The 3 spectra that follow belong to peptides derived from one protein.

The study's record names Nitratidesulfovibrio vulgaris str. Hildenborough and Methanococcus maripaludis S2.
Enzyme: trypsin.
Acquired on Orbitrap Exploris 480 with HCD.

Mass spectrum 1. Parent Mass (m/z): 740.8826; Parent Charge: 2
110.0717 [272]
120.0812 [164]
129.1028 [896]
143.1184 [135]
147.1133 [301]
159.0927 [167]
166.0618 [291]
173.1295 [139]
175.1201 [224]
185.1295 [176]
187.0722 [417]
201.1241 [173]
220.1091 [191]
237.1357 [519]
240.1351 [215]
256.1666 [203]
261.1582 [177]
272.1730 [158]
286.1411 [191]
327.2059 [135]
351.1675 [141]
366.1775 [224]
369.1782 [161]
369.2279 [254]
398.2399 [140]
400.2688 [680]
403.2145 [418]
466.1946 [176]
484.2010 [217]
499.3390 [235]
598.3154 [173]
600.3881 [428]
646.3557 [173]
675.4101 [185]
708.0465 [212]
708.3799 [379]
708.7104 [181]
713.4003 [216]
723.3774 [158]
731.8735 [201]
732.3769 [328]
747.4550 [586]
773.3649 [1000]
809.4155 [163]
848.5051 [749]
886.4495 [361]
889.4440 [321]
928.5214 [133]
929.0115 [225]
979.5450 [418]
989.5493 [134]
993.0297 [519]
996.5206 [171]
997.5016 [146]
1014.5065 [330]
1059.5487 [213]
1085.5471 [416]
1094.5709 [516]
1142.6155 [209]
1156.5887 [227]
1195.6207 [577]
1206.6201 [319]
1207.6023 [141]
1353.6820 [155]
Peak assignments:
y1 +K 147.11
y3 +PR 400.27
y4 +V 499.34
y5 +T 600.39
y6 +F 747.46
y7 +T 848.51
y8 +M 979.55
y9 +D 1094.57
y10 +T 1195.62
y10²⁺ 598.32
b2 +EG 187.07
b3 +V 286.14
y1-H2O 129.10
b4-H2O 369.18
precursor-H2O²⁺ 731.87
imm F 120.08
precursor-H2O²⁺ 13C 732.38
Likeliest peptide: EGVTDMTFTVPRK (99%)

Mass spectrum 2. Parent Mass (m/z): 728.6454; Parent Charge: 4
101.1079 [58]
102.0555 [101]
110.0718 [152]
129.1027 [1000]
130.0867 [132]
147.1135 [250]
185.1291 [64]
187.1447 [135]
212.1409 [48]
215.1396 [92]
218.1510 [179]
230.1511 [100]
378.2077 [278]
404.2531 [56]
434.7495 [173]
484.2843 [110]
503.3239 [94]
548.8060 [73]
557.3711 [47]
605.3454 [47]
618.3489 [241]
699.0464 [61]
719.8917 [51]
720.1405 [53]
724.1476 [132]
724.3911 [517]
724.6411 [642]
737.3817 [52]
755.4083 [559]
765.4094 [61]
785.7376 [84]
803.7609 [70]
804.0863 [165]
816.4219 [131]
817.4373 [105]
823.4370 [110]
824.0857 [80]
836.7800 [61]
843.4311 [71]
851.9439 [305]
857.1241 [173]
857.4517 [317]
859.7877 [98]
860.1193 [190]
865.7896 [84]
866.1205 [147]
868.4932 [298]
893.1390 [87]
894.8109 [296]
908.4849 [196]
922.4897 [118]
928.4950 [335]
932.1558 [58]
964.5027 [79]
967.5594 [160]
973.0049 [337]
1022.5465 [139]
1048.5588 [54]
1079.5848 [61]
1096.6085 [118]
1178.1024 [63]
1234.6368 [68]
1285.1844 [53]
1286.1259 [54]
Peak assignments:
y1 +K 147.11
y2 +A 218.15
y4 +SV 404.25
y5 +V 503.32
y6 +D 618.35
y7 +H 755.41
y7²⁺ 378.21
y8 +L 868.49
y8²⁺ 434.75
y9 +V 967.56
y9²⁺ 484.28
y10 +E 1096.61
y10²⁺ 548.81
y11²⁺ +L 605.35
y19³⁺ 699.05
y21²⁺ +ME 1178.10
y21³⁺ 785.74
y22²⁺ +L 1234.64
y22³⁺ 823.44
y23²⁺ +T 1285.18
y23³⁺ 857.12
y24³⁺ +L 894.81
y25³⁺ +T 928.50
b2 +KT 230.15
b5 +LTL 557.37
b14²⁺ 816.42
b15²⁺ +A 851.94
b16²⁺ +L 908.48
b17²⁺ +E 973.00
b18²⁺ +V 1022.55
b20³⁺ +LH 765.41
b21³⁺ +D 803.76
b22³⁺ +V 836.78
b23³⁺ +S 865.79
b25³⁺ +VA 922.49
y1-H2O 129.10
y1-NH3 130.09
y10-NH3 1079.58
b2-H2O 212.14
b8-NH3 857.45
b15-NH3²⁺ 843.43
b17-NH3²⁺ 964.50
a1 101.11
precursor-H2O⁴⁺ 724.15
precursor-NH3⁴⁺ 724.39
AL internal 185.13
TL-CO internal 187.14
TL internal 215.14
imm E 102.06
imm H 110.07
precursor-NH3⁴⁺ 13C 724.64
b23³⁺ 13C 866.12
Likeliest peptide: KTLTLMEGIREETEALEVLHDVSVAK (99%)

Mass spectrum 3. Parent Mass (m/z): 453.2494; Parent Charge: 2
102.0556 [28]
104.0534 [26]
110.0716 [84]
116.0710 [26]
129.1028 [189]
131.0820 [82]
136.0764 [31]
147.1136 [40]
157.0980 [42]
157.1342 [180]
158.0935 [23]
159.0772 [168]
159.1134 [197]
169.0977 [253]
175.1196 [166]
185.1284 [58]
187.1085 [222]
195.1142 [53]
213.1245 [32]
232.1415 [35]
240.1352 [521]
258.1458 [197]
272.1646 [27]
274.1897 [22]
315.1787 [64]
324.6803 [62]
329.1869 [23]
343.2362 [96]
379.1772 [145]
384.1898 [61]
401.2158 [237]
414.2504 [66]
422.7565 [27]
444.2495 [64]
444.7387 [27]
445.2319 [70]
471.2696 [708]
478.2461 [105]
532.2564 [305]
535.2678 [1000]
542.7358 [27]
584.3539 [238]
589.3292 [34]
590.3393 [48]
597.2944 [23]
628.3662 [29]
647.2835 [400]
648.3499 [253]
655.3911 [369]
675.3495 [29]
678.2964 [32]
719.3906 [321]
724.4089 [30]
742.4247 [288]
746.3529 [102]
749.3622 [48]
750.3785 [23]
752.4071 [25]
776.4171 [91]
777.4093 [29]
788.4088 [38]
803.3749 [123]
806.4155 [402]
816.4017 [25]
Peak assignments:
y1 +R 175.12
y3 +GM(+15.99) 379.18
y4 +V 478.25
y5 +G 535.27
y6 +I 648.35
y6²⁺ 324.68
y7 +A 719.39
y8 +S 806.42
b2 +VS 187.11
b3 +A 258.15
y1-NH3 158.09
y3-CH4SO 315.18
y4-CH4SO 414.25
y5-CH4SO 471.27
y6-CH4SO 584.35
y7-CH4SO 655.39
y8-CH4SO 742.42
y8-H2O 788.41
b2-H2O 169.10
b3-H2O 240.14
a2 159.11
precursor-NH3²⁺ 444.74
GV-CO internal 129.10
GV internal 157.10
AI-CO internal 157.13
AI internal 185.13
imm M 104.05
Likeliest peptide: VSAIGVGM(+15.99)R (99%)
Probably co-isolated: TGVDMPER, 2+, precursor 452.72. Ions: b2 159.08, y3 401.22, y4 532.26, y5 647.28, y6 746.35, y7 803.37

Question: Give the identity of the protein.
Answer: Aspartokinase (DVU_1913, Q72AS8, Nitratidesulfovibrio vulgaris).

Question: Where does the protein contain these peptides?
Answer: EGVTDMTFTVPRK (300-312), KTLTLMEGIREETEALEVLHDVSVAK (316-341), VSAIGVGMR (342-350).

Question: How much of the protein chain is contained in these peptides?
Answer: Out of 408 residues, 48; that is 12%.